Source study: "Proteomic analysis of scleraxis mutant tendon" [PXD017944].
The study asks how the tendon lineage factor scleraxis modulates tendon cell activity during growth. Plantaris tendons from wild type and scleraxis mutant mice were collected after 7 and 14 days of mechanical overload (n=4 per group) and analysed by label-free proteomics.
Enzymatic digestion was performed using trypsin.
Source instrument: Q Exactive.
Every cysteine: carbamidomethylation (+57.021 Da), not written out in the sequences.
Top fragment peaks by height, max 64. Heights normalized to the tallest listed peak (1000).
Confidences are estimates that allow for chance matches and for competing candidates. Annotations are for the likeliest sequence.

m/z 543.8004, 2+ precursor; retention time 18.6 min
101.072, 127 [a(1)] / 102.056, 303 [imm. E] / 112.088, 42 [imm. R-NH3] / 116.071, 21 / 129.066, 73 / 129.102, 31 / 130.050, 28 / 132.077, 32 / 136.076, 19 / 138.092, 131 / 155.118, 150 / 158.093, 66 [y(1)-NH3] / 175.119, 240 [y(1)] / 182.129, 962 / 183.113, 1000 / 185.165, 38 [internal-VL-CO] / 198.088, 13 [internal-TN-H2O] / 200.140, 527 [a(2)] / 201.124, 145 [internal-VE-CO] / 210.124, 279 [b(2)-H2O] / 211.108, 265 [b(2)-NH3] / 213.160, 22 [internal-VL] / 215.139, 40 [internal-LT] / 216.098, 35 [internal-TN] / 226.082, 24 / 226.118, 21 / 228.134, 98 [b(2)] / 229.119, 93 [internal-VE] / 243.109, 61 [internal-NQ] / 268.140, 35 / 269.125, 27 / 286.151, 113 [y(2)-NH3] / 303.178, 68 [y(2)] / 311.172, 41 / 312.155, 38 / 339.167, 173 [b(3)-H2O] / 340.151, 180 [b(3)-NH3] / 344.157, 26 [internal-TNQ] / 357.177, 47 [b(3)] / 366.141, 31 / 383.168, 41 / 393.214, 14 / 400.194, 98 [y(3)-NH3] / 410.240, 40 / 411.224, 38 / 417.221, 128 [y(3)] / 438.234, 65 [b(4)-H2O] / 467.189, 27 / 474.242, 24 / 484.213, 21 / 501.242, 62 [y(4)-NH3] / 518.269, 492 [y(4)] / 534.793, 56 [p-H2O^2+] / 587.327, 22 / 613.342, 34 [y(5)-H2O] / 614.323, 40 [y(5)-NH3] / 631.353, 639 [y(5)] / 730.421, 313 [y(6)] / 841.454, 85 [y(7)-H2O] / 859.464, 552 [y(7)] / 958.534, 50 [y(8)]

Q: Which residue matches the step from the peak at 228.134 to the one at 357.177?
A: The difference is 129.043, which corresponds to glutamate (E), residue mass 129.043.

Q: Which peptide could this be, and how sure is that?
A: QVEVLTNQR
Posterior probability: 0.99

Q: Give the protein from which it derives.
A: Desmin (Des, P31001), residues 164 to 172.

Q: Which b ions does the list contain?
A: b2 and b3.

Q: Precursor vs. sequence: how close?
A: The mass error is +3.1 ppm, as the calculated m/z is 543.7987.

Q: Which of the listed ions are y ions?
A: y1, y2, y3, y4, y5, y6, y7 and y8.